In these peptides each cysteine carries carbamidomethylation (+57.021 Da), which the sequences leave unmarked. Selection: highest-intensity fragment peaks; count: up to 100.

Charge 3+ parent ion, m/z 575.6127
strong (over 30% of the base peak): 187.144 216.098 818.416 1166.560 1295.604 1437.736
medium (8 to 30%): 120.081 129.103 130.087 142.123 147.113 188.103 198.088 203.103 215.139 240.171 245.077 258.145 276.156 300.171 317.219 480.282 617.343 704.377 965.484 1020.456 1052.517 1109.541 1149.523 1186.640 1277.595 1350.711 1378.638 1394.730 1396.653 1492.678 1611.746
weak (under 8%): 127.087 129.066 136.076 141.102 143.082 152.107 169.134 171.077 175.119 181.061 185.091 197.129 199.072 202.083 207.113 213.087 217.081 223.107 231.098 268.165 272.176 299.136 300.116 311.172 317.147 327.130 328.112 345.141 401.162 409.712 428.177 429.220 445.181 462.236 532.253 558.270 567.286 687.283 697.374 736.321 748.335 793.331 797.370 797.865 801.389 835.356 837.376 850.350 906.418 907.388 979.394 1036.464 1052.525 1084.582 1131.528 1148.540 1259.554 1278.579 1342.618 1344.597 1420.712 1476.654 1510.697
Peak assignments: y1 (147.113), y3 (317.219), y4 (480.282), y5 (617.343), y6 (704.377), y7 (818.416), y7(2+) (409.712), y8 (965.484), y9 (1052.517), y10 (1109.541), y11 (1166.560), y12 (1295.604), y13 (1396.653), y14 (1510.697), y15 (1611.746), b2 (215.139), y1-H2O (129.103), y1-NH3 (130.087), y7-NH3 (801.389), y12-H2O (1277.595), y12-NH3 (1278.579), y13-H2O (1378.638), y14-H2O (1492.678), y15-H2O(2+) (797.370), y15-NH3(2+) (797.865), b2-H2O (197.129), b3-H2O (311.172), a2 (187.144), internal TN-CO (188.103), internal TN-H2O (198.088), internal NS (202.083), internal TE-CO (203.103), internal TE-H2O (213.087), internal TN (216.098), internal TE (231.098), internal TNT-H2O (299.136), internal TNT (317.147), internal NTE-H2O (327.130), internal NTE (345.141), internal SHYG (445.181), immonium F (120.081), immonium Y (136.076)
First choice: ITNTEGGSFNSHYGIK
ID confidence: 0.99
PTMs: none
Elemental formula: C75H113N21O26
Precursor error: -0.2 ppm
Explained intensity: 64%
Cleavages seen: 14 of 15
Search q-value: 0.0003
Residues the ladder does not order: G14-I15

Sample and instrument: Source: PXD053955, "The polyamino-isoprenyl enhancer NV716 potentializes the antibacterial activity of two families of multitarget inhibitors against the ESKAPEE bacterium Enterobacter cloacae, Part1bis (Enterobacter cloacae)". Sample source (organism): Enterobacter cloacae. Recorded for this sample: strain: ATCC 23355; material: cell lysate; extract: streptavidin enrichment of click-labelled proteins. enzyme=trypsin. Instrument for these spectra: Q Exactive Plus. The peak lists were processed by MaxQuant, which moves fragments of known charge to their 1+ m/z.